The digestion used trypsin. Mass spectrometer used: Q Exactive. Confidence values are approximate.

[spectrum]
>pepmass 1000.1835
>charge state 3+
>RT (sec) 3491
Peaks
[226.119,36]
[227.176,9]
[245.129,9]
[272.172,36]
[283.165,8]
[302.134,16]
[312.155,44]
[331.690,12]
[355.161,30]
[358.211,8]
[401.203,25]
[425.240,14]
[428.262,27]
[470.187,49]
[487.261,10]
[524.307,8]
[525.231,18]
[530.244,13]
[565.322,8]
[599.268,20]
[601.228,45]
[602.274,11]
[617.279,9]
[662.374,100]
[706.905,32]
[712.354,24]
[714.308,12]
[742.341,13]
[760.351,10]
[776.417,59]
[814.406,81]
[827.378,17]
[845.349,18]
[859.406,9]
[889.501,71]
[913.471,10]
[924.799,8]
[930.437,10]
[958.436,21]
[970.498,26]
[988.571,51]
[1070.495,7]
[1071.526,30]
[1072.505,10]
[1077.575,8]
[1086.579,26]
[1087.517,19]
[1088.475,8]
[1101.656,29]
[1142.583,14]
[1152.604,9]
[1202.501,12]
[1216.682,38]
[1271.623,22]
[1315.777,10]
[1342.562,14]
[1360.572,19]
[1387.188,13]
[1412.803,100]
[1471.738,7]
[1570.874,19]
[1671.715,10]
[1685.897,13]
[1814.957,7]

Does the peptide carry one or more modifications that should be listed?
Modifications to report: none.

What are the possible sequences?
ILPQEDMPFLEDGTPVDIVLNPHGVPR (prob. 0.99)

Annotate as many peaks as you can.
* 226.119 = internal PQ
* 227.176 = b2
* 245.129 = internal PF
* 272.172 = y2
* 283.165 = y5++
* 312.155 = internal PVD
* 331.690 = y6++
* 355.161 = internal PQE
* 358.211 = internal PFL
* 425.240 = internal PVDI
* 428.262 = y4
* 470.187 = internal PQED
* 524.307 = internal PVDIV
* 565.322 = y5
* 601.228 = internal PQEDM
* 662.374 = y6
* 706.905 = y13++
* 776.417 = y7
* 889.501 = y8
* 924.799 = y25+++
* 988.571 = y9
* 1071.526 = b9
* 1077.575 = y20-H2O++
* 1086.579 = y20++
* 1101.656 = y10
* 1216.682 = y11
* 1412.803 = y13
* 1570.874 = y15
* 1685.897 = y16
* 1814.957 = y17